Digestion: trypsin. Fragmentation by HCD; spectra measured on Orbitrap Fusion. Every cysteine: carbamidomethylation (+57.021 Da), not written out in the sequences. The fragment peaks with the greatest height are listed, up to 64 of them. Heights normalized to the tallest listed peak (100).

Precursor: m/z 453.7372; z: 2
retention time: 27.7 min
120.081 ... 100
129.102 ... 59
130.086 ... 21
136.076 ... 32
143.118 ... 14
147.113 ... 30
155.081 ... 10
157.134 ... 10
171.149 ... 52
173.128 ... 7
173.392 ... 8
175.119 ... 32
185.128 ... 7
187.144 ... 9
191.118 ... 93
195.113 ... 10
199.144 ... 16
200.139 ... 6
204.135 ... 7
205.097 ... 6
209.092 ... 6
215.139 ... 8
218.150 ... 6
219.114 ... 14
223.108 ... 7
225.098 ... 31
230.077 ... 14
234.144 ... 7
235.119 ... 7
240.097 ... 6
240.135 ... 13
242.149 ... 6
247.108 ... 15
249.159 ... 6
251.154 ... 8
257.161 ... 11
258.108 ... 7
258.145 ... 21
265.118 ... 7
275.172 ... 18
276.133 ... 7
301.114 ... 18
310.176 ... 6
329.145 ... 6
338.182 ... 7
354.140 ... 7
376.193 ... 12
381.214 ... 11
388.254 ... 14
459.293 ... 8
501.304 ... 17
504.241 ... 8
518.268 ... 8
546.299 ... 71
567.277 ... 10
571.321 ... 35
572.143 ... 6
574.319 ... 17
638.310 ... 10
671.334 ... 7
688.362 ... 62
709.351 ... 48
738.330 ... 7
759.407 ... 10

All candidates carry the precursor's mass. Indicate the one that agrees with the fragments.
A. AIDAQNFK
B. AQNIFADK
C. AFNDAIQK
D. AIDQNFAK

C: AFNDAIQK.

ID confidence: almost certain
Assignments: imm F 120.08 | a2 191.12 | y6 688.36 | y1-H2O 129.10 | y1 147.11 | y2-NH3 258.15 | y1-NH3 130.09 | internal NDA 301.11 | y2 275.17 | y5 574.32 | y3 388.25 | b2 219.11 | y2-H2O 257.16 | y4 459.29 | y6-NH3 671.33